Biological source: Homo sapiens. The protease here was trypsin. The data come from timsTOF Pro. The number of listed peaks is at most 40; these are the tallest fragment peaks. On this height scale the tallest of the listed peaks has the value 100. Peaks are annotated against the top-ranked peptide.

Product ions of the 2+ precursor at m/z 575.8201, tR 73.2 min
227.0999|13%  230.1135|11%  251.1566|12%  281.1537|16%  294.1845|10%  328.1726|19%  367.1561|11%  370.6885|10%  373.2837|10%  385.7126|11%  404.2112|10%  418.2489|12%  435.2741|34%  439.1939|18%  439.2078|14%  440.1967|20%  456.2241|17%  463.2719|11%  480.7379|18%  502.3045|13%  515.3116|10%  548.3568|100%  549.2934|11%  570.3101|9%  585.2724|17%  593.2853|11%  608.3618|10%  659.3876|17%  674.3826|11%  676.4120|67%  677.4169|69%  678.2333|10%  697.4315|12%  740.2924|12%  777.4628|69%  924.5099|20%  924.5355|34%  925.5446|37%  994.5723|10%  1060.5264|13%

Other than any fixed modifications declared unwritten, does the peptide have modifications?
No, nothing to report.

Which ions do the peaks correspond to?
435.2741  y3 +FLR
548.3568  y4 +I
676.4120  y5 +Q
777.4628  y6 +T
924.5355  y7 +F
227.0999  b2 +EP
418.2489  y3-NH3
659.3876  y5-NH3
585.2724  b5-H2O
230.1135  internal-TQ
502.3045  internal-QIFL
925.5446  y7 iso1

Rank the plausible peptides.
1. EPFTQIFLR - very high, 99%

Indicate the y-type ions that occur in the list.
y3, y4, y5, y6 and y7.